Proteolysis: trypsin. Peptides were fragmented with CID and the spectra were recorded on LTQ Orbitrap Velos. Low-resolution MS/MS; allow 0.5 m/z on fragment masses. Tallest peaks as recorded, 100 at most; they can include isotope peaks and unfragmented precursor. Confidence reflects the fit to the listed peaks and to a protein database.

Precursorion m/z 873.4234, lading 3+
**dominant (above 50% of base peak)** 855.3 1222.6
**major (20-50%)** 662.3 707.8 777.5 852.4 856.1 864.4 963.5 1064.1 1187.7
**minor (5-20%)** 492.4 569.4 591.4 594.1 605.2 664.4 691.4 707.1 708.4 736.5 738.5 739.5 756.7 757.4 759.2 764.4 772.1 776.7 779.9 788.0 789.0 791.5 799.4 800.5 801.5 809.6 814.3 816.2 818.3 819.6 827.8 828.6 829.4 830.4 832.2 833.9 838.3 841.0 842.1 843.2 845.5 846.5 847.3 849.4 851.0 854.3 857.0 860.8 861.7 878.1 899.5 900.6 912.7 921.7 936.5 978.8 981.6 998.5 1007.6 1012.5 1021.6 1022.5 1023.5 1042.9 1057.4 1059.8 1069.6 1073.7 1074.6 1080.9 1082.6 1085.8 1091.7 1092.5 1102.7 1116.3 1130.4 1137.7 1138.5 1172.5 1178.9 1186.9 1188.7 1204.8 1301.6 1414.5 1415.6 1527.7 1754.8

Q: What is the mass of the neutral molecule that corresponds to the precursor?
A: With 1.00728 as the proton mass, (m/z − 1.00728) × 3 = 2617.248 Da.

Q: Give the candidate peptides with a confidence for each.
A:
#1 IESQEGIDNADEILQVSDGLM(ox)VAR - 99%

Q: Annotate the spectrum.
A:
* 1222.6 = b(23)²⁺
* 855.3 = b(8)-NH3
* 864.4 = y(8)
* 963.5 = y(9)
* 856.1 = b(8)-NH3 iso1
* 662.3 = y(6)
* 777.5 = y(7)
* 1064.1 = b(20)²⁺
* 707.8 = b(13)²⁺
* 1091.7 = y(10)
* 1301.6 = b(12)
* 1137.7 = b(21)²⁺
* 846.5 = y(8)-H2O
* 1414.5 = b(13)
* 921.7 = b(17)²⁺
* 757.4 = b(7)
* 878.1 = b(16)²⁺
* 1007.6 = b(19)²⁺ or y(19)-H2O²⁺
* 828.6 = b(15)²⁺
* 605.2 = y(5)
* 492.4 = y(4)
* 847.3 = y(8)-H2O iso1
* 819.6 = b(15)-H2O²⁺
* 739.5 = b(7)-H2O
* 998.5 = b(19)-H2O²⁺
* 764.4 = b(14)²⁺
* 1754.8 = b(16)
* 1527.7 = b(14)
* 1415.6 = b(13) iso1
* 1204.8 = y(11)
* 1057.4 = b(10)
* 1092.5 = y(10) iso1
* 1172.5 = b(11)

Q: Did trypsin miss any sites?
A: There are none.

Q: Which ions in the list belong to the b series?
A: b7, b10, b11, b12, b13, b14, b15, b16, b17, b20, b21 and b23.